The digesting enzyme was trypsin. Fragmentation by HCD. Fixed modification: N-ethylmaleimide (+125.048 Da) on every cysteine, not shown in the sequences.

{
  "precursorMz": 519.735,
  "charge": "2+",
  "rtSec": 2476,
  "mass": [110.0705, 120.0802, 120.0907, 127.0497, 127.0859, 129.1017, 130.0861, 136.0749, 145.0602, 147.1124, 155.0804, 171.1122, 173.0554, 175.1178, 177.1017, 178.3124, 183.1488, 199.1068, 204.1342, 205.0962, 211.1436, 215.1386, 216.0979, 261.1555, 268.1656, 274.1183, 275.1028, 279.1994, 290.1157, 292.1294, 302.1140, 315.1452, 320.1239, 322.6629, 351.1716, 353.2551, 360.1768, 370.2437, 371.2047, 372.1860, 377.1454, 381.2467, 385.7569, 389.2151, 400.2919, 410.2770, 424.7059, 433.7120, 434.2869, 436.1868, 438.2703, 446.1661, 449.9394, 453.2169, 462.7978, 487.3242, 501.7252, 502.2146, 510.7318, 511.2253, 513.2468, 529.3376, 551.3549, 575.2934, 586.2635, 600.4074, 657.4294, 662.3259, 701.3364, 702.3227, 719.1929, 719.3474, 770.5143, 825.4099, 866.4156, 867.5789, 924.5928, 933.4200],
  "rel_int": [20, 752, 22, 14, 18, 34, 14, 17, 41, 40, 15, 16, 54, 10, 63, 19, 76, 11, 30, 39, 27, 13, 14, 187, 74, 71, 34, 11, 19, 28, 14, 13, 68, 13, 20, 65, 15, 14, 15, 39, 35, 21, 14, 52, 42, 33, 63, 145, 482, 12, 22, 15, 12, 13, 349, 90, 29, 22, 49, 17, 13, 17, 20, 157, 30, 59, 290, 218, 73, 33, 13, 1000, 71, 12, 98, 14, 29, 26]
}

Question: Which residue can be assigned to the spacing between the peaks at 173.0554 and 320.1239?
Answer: Spacing 147.0685 -> phenylalanine (F), residue mass 147.0684.

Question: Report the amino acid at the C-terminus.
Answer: Lysine [K].

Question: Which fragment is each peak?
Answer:
y1 147.1124
y2 204.1342
y3 261.1555
y4 389.2151
y5 575.2934
y6 662.3259
y7 719.3474
y7²⁺ 360.1768
y8 866.4156
y8²⁺ 433.7120
b2 173.0554
b3 320.1239
b4 377.1454
y1-H2O 129.1017
y1-NH3 130.0861
y4-H2O 371.2047
y4-NH3 372.1860
y6-H2O²⁺ 322.6629
y7-H2O 701.3364
y7-NH3 702.3227
y7-H2O²⁺ 351.1716
y8-H2O²⁺ 424.7059
y9-H2O²⁺ 453.2169
b3-H2O 302.1140
b5-H2O 446.1661
a2 145.0602
a3 292.1294
parent-H2O²⁺ 510.7318
parent-NH3²⁺ 511.2253
internal-GF-CO 177.1017
internal-GF 205.0962
internal-SW 274.1183
internal-WQ 315.1452
immonium F 120.0802

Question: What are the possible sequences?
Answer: DGFGSWQGGK (0.99)
Apparently also in the isolation window: GIPLLVLANK (2+), giving b2 171.1122, b3 268.1656, b4 381.2467, y6 657.4294, y7 770.5143